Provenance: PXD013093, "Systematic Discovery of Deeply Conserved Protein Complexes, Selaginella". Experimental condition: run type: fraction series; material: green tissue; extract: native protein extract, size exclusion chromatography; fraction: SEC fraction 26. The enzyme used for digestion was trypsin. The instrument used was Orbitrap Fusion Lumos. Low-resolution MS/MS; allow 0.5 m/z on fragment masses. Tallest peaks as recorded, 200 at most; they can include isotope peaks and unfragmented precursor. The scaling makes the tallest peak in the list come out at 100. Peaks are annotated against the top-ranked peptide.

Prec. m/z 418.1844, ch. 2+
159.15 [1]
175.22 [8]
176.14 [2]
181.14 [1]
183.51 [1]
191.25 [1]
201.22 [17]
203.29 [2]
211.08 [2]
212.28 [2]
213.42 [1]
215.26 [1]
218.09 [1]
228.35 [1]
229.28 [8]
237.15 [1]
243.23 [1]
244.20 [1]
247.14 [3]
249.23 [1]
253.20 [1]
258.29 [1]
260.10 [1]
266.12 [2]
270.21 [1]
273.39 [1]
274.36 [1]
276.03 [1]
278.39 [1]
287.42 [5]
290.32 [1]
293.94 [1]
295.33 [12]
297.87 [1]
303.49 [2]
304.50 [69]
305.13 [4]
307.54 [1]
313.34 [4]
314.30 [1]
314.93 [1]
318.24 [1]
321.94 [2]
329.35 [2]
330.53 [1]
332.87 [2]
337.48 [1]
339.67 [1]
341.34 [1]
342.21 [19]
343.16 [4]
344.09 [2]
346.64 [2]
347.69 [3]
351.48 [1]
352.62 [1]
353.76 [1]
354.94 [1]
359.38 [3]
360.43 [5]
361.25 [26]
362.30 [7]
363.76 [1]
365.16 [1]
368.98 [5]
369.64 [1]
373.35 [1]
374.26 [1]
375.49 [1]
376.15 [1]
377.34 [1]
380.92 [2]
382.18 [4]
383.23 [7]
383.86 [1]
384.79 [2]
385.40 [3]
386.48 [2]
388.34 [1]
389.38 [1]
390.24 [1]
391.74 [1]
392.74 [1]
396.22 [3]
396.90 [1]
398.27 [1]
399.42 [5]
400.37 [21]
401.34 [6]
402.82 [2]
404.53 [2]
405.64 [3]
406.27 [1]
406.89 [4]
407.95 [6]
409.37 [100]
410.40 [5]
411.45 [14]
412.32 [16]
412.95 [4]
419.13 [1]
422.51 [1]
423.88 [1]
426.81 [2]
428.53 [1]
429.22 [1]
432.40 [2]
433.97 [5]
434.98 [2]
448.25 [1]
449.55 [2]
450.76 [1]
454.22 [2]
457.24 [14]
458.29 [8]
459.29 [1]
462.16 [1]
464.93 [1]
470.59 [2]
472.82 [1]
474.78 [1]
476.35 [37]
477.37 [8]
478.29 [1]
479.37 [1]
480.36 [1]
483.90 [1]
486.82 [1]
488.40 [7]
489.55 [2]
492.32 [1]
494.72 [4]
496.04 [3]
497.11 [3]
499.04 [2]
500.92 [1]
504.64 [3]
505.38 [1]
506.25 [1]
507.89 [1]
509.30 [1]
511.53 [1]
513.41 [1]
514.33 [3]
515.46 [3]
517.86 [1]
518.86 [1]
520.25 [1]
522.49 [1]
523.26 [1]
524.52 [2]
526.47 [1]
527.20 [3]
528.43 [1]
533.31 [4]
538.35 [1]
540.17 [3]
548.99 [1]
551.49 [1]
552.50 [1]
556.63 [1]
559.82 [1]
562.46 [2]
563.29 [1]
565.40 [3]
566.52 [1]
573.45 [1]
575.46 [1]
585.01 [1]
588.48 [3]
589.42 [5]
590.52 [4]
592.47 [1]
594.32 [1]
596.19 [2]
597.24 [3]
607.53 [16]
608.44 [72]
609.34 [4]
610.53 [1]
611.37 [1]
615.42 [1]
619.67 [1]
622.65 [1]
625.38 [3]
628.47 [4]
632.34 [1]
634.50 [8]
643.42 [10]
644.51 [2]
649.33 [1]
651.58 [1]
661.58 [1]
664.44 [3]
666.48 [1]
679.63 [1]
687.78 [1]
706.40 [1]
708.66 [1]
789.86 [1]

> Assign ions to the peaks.
175.22 y1, 201.22 a2, 229.28 b2, 295.33 y5-H2O^2+, 304.50 y5^2+, 342.21 b3-H2O, 361.25 y3, 362.30 y3 M+1, 409.37 precursor-H2O^2+, 457.24 b4-H2O, 476.35 y4, 477.37 y4 M+1, 514.33 b5-H2O, 589.42 y5-H2O, 607.53 y5, 643.42 b6-H2O, 644.51 b6-H2O M+1

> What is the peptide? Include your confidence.
- EVMDGER, probability 0.98

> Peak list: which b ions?
b2.